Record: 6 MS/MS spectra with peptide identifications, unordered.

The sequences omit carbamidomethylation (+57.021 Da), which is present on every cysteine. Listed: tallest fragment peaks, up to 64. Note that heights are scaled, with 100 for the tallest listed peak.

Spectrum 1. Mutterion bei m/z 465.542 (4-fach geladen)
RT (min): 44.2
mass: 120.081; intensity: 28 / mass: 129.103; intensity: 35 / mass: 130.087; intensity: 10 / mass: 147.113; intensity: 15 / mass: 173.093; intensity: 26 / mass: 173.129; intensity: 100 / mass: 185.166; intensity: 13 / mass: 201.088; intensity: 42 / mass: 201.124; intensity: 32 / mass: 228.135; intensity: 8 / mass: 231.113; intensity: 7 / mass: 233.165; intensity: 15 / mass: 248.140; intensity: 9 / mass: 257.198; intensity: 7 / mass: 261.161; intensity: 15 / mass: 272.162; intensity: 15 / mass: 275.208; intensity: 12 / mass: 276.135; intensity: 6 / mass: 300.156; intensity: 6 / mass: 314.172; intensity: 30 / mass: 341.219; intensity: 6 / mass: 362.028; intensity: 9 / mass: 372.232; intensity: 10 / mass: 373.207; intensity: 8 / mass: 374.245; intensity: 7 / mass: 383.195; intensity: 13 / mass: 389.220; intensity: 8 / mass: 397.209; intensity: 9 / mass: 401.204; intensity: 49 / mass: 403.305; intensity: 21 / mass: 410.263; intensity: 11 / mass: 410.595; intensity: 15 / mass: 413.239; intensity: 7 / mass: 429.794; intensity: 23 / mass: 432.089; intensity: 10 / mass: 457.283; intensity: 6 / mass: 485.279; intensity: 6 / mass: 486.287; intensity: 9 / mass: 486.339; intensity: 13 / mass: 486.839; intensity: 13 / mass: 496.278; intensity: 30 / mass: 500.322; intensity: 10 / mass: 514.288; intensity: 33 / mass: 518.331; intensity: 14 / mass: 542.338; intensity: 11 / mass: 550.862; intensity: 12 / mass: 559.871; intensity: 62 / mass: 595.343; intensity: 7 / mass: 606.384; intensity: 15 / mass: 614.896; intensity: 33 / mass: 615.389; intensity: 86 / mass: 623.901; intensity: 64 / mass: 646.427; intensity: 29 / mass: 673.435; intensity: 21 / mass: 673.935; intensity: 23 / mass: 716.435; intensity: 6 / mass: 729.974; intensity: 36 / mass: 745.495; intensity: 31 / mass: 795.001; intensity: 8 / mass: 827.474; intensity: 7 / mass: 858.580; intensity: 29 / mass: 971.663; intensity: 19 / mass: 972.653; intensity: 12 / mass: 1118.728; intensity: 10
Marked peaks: y1 at 147.11, y2 at 275.21, y3 at 403.31, y4 at 518.33, y5 at 646.43, y6 at 745.50, y7 at 858.58, y7(2+) at 429.79, y8 at 971.66, y8(2+) at 486.34, y9 at 1118.73, y9(2+) at 559.87, y10(2+) at 623.90, y11(2+) at 673.44, y12(2+) at 729.97, b2 at 201.12, b3 at 272.16, b4 at 401.20, b5 at 514.29, y1-H2O at 129.10, y1-NH3 at 130.09, y2-H2O at 257.20, y4-H2O at 500.32, y9-H2O(2+) at 550.86, y10-H2O(2+) at 614.90, y10-NH3(2+) at 615.39, b4-H2O at 383.20, b5-H2O at 496.28, b6-H2O at 595.34, a2 at 173.13, a4 at 373.21, AE-CO internal at 173.09, AE internal at 201.09, VQ internal at 228.14, FL-CO internal at 233.17, QF-CO internal at 248.14, FL internal at 261.16, QF internal at 276.14, VAE internal at 300.16, AEL internal at 314.17, LVQ internal at 341.22, FLL internal at 374.25, QFL internal at 389.22, VAEL internal at 413.24, Imm-F at 120.08, y8(2+)+i at 486.84, y11(2+)+i at 673.94
Peptide call: TVAELVQFLLVKDKKK
Estimated probability: 0.99

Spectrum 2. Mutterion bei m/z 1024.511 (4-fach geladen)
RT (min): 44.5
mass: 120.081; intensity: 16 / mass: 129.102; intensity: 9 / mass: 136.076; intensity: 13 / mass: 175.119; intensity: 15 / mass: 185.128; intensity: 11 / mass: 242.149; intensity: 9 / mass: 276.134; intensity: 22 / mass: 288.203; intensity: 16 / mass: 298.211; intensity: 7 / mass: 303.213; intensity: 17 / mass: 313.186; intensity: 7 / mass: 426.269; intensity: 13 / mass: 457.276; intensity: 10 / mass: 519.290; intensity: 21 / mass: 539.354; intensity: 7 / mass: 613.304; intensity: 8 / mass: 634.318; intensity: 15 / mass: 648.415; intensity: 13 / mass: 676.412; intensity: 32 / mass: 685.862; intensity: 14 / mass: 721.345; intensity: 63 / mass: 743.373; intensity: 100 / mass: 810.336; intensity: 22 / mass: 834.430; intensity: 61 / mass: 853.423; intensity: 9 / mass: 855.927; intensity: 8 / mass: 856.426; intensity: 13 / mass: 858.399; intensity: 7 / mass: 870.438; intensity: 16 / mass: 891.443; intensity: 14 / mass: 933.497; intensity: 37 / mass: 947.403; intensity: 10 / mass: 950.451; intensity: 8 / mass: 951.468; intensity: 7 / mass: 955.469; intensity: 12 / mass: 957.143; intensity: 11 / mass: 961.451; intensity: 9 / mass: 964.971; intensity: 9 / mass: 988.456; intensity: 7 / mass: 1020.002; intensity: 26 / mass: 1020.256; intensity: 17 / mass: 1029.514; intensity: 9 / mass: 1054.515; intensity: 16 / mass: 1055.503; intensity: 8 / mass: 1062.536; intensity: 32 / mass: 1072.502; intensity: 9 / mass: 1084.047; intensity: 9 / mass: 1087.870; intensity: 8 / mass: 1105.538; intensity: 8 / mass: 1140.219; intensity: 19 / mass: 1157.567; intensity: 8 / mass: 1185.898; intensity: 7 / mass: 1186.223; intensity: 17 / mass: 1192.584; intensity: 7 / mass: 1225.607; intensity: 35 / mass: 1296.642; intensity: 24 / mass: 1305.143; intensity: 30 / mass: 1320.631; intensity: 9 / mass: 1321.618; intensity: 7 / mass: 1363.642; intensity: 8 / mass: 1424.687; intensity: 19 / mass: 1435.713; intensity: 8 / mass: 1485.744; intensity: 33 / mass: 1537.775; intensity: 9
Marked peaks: y1 at 175.12, y2 at 303.21, y4 at 519.29, y5 at 634.32, y6 at 721.35, y7 at 834.43, y8 at 933.50, y9 at 1062.54, y10 at 1225.61, y10(2+) at 613.30, y11 at 1296.64, y13 at 1424.69, y14 at 1537.78, y21(2+) at 1192.58, y23(2+) at 1305.14, y23(3+) at 870.44, y30(3+) at 1140.22, y31(3+) at 1185.90, b2 at 185.13, b3 at 298.21, b4 at 426.27, b5 at 539.35, b6 at 676.41, b12(2+) at 685.86, b13 at 1485.74, b13(2+) at 743.37, b15(2+) at 855.93, b16(2+) at 891.44, b17(2+) at 955.47, b18(2+) at 1020.00, b19(2+) at 1084.05, b20(2+) at 1157.57, b26(3+) at 957.14, b28(3+) at 1054.52, a6 at 648.42, LQ internal at 242.15, FQ internal at 276.13, ALQ internal at 313.19, Imm-F at 120.08, Imm-Y at 136.08, b15(2+)+i at 856.43, y31(3+)+i at 1186.22
Peptide call: LALQLHPDRNPDDPQAQEKFQDLGAAYEVLSDSEKR via the M+1 peak
Estimated probability: 0.90

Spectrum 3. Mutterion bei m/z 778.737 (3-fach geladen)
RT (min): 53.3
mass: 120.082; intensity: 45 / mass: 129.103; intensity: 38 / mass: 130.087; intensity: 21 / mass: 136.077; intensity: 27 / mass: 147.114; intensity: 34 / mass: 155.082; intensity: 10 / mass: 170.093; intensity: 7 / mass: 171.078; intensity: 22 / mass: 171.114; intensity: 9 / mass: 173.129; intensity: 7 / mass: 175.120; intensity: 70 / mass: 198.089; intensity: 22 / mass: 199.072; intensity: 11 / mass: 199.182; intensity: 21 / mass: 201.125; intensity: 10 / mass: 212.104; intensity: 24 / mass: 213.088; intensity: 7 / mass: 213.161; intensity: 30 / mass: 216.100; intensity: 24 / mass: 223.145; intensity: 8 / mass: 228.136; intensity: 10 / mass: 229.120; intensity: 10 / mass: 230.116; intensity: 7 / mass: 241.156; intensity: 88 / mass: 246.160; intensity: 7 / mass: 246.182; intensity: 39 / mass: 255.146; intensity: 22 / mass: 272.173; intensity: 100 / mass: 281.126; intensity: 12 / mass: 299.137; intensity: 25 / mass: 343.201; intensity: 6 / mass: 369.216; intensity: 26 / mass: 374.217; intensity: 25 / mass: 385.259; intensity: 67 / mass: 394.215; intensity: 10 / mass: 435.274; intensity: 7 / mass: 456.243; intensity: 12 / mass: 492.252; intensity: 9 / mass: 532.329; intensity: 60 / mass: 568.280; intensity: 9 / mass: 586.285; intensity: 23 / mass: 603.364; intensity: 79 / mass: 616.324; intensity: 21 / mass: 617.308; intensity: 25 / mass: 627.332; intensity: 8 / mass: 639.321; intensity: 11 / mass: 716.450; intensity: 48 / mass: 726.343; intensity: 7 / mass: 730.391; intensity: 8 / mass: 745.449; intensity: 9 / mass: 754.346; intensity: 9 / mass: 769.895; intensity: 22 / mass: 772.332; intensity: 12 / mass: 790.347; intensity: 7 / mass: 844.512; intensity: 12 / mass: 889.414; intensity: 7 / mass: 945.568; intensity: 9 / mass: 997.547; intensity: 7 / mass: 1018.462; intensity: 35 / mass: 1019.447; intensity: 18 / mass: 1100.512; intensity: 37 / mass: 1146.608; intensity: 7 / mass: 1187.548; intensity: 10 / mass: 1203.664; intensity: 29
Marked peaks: y1 at 175.12, y2 at 272.17, y3 at 385.26, y4 at 532.33, y5 at 603.36, y6 at 716.45, y7 at 844.51, y8 at 945.57, y12 at 1203.66, b7 at 586.29, b9 at 790.35, b11 at 1018.46, y2-NH3 at 255.15, b7-H2O at 568.28, b9-CH4SO at 726.34, b9-H2O at 772.33, a2 at 171.11, a3 at 228.14, PG internal at 155.08, LD-CO internal at 201.13, PGG internal at 212.10, LD internal at 229.12, TQ internal at 230.12, PGGS internal at 299.14, TQI internal at 343.20, Imm-F at 120.08
Peptide call: TPGGSSVGM(+15.99)LDLGGGSTQIAFLPR
Estimated probability: 0.99

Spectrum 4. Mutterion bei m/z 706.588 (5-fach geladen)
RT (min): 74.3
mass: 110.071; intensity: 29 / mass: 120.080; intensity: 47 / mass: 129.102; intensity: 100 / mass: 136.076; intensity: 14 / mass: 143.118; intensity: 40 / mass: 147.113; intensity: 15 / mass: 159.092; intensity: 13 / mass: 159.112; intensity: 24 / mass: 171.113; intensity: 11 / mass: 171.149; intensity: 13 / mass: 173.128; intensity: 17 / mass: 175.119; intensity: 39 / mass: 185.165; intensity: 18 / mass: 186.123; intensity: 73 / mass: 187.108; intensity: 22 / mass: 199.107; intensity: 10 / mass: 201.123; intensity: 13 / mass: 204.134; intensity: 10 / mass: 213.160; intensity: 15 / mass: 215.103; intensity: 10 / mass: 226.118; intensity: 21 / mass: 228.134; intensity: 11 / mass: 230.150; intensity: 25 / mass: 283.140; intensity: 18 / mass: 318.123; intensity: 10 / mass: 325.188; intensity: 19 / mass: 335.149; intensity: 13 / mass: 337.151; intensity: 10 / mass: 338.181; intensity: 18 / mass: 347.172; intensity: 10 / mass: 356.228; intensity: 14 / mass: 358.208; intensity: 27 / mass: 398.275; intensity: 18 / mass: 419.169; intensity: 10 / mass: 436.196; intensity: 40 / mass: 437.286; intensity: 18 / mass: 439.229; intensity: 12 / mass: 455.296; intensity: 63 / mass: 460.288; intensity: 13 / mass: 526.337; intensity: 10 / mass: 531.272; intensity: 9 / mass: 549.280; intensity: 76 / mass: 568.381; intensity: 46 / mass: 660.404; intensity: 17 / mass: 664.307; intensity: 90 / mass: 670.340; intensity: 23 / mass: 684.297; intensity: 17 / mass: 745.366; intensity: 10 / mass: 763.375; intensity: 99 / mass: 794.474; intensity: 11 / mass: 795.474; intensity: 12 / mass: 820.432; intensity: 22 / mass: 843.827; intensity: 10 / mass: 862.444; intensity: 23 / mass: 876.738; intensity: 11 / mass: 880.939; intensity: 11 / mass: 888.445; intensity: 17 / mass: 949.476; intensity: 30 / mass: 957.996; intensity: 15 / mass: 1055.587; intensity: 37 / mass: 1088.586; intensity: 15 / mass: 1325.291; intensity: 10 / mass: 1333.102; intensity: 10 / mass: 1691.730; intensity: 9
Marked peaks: y1 at 175.12, y2 at 335.15, y3 at 436.20, y4 at 549.28, y5 at 664.31, y6 at 763.38, y7 at 862.44, y8 at 949.48, b2 at 171.11, b3 at 228.13, b4 at 356.23, b5 at 455.30, b6 at 568.38, b8 at 794.47, b13(2+) at 660.40, y2-NH3 at 318.12, y3-NH3 at 419.17, y4-H2O at 531.27, y6-H2O at 745.37, b5-H2O at 437.29, a2 at 143.12, VS-CO internal at 159.11, VI-CO internal at 185.17, GK internal at 186.12, VS internal at 187.11, PT internal at 199.11, VI internal at 213.16, VD internal at 215.10, GKVI internal at 398.28, Imm-F at 120.08
Peptide call: AVGKVIPELNGKLTGM(+15.99)AFRVPTANVSVVDLTCR
Estimated probability: 0.90

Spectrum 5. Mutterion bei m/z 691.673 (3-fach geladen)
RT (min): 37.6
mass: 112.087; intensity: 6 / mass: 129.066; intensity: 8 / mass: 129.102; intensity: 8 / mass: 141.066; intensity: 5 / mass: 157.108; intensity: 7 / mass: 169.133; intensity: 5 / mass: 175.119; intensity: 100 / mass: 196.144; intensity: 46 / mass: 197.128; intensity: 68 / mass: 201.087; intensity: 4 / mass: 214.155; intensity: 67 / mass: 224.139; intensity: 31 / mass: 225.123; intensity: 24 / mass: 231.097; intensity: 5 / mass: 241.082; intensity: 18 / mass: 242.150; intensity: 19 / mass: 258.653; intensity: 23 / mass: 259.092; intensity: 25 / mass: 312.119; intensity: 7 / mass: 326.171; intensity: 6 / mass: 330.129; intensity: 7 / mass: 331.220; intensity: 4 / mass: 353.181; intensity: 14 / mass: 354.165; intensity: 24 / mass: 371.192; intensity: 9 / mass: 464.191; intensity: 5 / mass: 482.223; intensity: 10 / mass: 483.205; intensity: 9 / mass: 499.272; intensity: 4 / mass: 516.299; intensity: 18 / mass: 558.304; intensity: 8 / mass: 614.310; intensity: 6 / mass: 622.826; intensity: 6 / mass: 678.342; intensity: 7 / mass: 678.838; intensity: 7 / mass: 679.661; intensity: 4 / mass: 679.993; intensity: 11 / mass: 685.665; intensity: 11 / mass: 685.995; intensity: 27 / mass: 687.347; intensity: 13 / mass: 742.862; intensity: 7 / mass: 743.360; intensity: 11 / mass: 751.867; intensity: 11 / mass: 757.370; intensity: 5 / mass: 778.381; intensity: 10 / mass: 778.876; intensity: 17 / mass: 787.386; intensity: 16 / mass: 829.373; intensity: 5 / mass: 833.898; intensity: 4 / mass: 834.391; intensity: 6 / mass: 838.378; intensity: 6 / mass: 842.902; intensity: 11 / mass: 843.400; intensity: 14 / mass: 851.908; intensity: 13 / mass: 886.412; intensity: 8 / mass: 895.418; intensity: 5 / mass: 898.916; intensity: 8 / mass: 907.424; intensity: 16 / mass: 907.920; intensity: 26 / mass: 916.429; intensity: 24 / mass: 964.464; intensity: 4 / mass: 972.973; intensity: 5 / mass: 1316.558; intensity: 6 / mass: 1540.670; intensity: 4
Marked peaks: y1 at 175.12, y2 at 331.22, y4 at 516.30, y4(2+) at 258.65, y9(2+) at 558.30, y10(2+) at 622.83, y11(2+) at 687.35, y12(2+) at 751.87, y13(2+) at 787.39, y14(2+) at 851.91, y15(2+) at 916.43, y16(2+) at 972.97, b2 at 242.15, b3 at 371.19, y1-H2O at 157.11, y4-NH3 at 499.27, y11-H2O(2+) at 678.34, y11-NH3(2+) at 678.84, y12-H2O(2+) at 742.86, y12-NH3(2+) at 743.36, y13-H2O(2+) at 778.38, y13-NH3(2+) at 778.88, y14-H2O(2+) at 842.90, y14-NH3(2+) at 843.40, y15-H2O(2+) at 907.42, y15-NH3(2+) at 907.92, y16-NH3(2+) at 964.46, b2-H2O at 224.14, b2-NH3 at 225.12, b3-H2O at 353.18, b3-NH3 at 354.17, b4-H2O at 482.22, b4-NH3 at 483.21, b13-NH3 at 1540.67, a2 at 214.16, precursor-H2O(3+) at 685.67, precursor-NH3(3+) at 686.00, EA internal at 201.09, EE-CO internal at 231.10, EE-H2O internal at 241.08, EE internal at 259.09, EEA-H2O internal at 312.12, EEA internal at 330.13, Imm-R-NH3 at 112.09
Peptide call: QLEEAEEESQRIN(+0.98)ANRR
Estimated probability: 0.90
Lower-ranked matches: QLEEAEEESQ(+0.98)RINANRR 0.05
The fragments leave the site open.

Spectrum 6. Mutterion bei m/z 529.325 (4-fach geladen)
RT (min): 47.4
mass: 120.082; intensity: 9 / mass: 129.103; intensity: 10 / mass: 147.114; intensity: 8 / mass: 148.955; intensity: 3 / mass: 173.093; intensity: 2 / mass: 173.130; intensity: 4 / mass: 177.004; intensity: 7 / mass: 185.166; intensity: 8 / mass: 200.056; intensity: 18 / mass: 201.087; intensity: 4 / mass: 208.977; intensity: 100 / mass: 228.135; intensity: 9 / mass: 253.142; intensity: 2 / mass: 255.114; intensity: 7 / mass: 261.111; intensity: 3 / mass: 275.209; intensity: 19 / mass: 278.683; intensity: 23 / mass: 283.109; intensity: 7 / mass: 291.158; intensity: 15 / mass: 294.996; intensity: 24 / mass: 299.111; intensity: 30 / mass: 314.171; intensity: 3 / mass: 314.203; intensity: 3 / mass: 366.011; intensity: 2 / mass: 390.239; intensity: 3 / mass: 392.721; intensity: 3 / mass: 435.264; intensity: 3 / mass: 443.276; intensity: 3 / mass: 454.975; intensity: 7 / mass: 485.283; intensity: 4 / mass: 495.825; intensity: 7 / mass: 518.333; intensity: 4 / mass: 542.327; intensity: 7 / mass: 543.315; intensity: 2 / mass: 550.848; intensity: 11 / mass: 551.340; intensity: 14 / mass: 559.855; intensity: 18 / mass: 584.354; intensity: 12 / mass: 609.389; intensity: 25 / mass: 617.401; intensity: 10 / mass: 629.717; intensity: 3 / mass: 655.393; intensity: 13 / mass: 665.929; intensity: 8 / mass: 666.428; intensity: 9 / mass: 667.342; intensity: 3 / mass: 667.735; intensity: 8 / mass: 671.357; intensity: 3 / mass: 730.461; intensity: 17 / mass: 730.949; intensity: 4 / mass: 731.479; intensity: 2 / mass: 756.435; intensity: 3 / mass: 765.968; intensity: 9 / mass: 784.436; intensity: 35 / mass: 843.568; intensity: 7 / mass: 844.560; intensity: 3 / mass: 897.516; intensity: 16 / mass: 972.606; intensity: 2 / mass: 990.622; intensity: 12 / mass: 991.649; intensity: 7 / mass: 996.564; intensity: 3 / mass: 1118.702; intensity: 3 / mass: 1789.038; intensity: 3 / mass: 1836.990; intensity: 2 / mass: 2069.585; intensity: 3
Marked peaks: y1 at 147.11, y2 at 275.21, y3 at 390.24, y4 at 518.33, y5 at 617.40, y7 at 843.57, y8 at 990.62, y8(2+) at 495.83, y9 at 1118.70, y9(2+) at 559.86, y10(2+) at 609.39, y11(2+) at 665.93, y12(2+) at 730.46, y13(2+) at 765.97, y16(3+) at 629.72, y17(3+) at 667.74, b2 at 228.14, b4 at 485.28, b5 at 584.35, b6 at 655.39, b7 at 784.44, b7(2+) at 392.72, b8 at 897.52, y1-H2O at 129.10, y9-H2O(2+) at 550.85, y9-NH3(2+) at 551.34, a7 at 756.44, AE-CO internal at 173.09, AE internal at 201.09, AEL internal at 314.17, Imm-F at 120.08, y11(2+)+i at 666.43
Peptide call: LNRTVAELVQFLLVKDKK
Estimated probability: 0.99

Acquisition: The sample was obtained from Homo sapiens. For digestion, trypsin was used. Acquired with HCD fragmentation.